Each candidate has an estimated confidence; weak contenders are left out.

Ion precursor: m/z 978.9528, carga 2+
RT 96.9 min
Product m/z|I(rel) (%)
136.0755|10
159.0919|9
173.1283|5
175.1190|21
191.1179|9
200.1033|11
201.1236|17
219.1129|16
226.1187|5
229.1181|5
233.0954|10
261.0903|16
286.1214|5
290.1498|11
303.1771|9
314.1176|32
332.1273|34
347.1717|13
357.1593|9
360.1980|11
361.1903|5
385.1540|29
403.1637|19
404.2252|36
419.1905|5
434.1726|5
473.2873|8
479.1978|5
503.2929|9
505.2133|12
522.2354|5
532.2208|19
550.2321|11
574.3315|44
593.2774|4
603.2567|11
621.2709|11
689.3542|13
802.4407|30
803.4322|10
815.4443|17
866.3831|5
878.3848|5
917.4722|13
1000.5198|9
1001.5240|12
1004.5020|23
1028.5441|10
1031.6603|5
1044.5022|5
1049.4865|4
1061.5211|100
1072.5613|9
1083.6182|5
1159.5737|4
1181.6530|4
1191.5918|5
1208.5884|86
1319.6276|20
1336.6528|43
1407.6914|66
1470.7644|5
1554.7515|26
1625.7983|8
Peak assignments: y1 = 175.1190, y2 = 303.1771, y3 = 404.2252, y4 = 503.2929, y5 = 574.3315, y6 = 689.3542, y7 = 802.4407, y8 = 917.4722, y9 = 1004.5020, y10 = 1061.5211, y11 = 1208.5884, y12 = 1336.6528, y13 = 1407.6914, y14 = 1554.7515, y15 = 1625.7983, b2 = 261.0903, b3 = 332.1273, b4 = 403.1637, b5 = 550.2321, b6 = 621.2709, y10-NH3 = 1044.5022, y12-NH3 = 1319.6276, b3-H2O = 314.1176, b4-H2O = 385.1540, b5-H2O = 532.2208, b6-H2O = 603.2567, b8-H2O = 878.3848, a2 = 233.0954, a5 = 522.2354, a6 = 593.2774, internal-VT-CO = 173.1283, internal-AF-CO = 191.1179, internal-AQ = 200.1033, internal-VT = 201.1236, internal-AF = 219.1129, internal-DL = 229.1181, internal-AAF = 290.1498, internal-FAQ = 347.1717
ID: EMAAFAQFGSDLDAVTQR
Confidence: 0.90
Modified residues: none; Molecular formula: C84H129N23O29S; Theoretical neutral mass: 1955.9047 Da; Share of listed intensity explained: 81%; Backbone bonds with an ion: 16 of 17; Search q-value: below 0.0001; Observed mass: 1955.891 Da; Residues whose order the peaks leave open: E1-M2

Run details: Sample organism: Methylocystis hydrogenophila. The digestion used trypsin. Spectra were acquired on Q Exactive.